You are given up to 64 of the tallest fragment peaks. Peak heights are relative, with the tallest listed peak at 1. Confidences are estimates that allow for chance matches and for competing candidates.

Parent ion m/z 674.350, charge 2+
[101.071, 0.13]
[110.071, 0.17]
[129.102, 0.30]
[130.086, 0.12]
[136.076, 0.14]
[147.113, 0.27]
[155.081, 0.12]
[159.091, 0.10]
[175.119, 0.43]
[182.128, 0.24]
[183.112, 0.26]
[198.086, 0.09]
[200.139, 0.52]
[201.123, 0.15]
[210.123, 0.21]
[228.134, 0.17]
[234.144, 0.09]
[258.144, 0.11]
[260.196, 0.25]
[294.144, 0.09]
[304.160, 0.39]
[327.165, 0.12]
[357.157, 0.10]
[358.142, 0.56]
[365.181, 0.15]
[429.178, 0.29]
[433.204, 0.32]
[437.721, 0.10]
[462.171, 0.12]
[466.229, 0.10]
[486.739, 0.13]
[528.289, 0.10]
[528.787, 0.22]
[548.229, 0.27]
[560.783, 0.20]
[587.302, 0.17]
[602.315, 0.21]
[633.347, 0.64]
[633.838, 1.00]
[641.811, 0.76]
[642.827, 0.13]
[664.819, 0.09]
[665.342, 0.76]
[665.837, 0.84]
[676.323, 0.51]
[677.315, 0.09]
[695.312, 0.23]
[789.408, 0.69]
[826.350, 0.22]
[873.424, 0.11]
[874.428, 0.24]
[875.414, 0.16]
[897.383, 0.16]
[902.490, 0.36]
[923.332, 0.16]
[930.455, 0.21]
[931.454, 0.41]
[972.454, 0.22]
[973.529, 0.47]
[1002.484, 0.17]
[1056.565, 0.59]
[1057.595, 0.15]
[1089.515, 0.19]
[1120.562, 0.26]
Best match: QVM(+15.99)ALLKDEER, probability 99%
PTMs: oxidation on M3 | Elemental formula: C56H98N16O20S | Source protein: Epsin-3 (Epn3, Q91W69) | Residues: 129-139 | Organism: Mus musculus | Order not fixed by the main ion series: Q1-V2
Marked peaks: 665.837: precursor-NH3(2+); 665.342: precursor-H2O(2+); 789.408: y6; 1056.565: y9-CH4SO; 358.142: b3-NH3; 200.139: a2; 676.323: y5; 973.529: y8; 175.119: y1; 304.160: y2; 902.490: y7; 433.204: y3; 429.178: b4-NH3; 548.229: y4; 1120.562: y9; 528.787: y9-CH4SO(2+); 210.123: b2-H2O; 560.783: y9(2+); 228.134: b2; 101.071: a1; 357.157: b3-H2O

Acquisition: Source species: Mus musculus. Recorded for this sample: strain: Pkd1 flox/flox; Pax8rtTA; TetOCre; material: primary kidney cell culture; extract: anti-Anks3 immunoprecipitate, 75 kDa gel band. Proteins were subjected to digestion with trypsin. Instrument for these spectra: Q Exactive Plus.